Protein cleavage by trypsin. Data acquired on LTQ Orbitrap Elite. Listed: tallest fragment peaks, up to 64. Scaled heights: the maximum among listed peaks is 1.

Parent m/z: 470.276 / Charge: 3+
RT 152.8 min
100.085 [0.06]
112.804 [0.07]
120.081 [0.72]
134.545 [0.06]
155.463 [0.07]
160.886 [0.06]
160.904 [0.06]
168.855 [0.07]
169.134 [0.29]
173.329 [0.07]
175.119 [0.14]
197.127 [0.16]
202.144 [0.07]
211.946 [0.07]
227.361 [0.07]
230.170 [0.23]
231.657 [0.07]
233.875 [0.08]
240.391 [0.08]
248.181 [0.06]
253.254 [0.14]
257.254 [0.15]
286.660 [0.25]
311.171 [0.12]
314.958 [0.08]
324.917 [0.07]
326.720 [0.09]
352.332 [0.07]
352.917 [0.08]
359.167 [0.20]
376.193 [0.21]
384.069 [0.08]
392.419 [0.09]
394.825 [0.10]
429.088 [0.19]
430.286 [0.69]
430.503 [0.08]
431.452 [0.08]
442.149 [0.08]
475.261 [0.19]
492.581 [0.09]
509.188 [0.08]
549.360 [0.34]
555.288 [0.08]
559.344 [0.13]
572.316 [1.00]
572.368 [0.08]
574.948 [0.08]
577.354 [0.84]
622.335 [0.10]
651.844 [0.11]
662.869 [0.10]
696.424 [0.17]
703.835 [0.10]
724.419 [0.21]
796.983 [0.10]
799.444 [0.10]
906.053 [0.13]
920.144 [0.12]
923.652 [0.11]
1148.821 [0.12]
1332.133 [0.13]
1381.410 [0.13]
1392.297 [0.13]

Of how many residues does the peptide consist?
It has 10 residues.

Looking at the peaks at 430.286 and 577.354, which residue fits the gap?
The residue mass of phenylalanine (F) is 147.068, which matches the gap of 147.068.

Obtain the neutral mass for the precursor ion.
1407.806 Da, which is the difference m/z − 1.00728 multiplied by 3.

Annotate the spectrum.
m/z 175.119: y1 +R
m/z 376.193: y3 +NS
m/z 475.261: y4 +V
m/z 572.316: y5 +P
m/z 286.660: y5 2+
m/z 430.286: b2 +[+229.1629]-IS
m/z 577.354: b3 +F
m/z 724.419: b4 +F
m/z 359.167: y3-NH3
m/z 555.288: y5-NH3
m/z 559.344: b3-H2O
m/z 549.360: a3
m/z 696.424: a4
m/z 169.134: int PV-CO
m/z 197.127: int PV
m/z 311.171: int PVN
m/z 120.081: F immonium
m/z 230.170: cleaved tag

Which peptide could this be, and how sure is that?
[+229.1629]-ISFFLPVNSR (confident, 99%)

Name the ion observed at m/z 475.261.
What appears at m/z 475.261 is y4, namely the last 4 residues (VNSR), charge 1+.

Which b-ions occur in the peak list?
b2, b3 and b4.

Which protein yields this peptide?
Transmembrane p24 trafficking protein 10 (A0A3Q2DK04), residues 23 to 32.

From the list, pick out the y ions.
y1, y3, y4 and y5.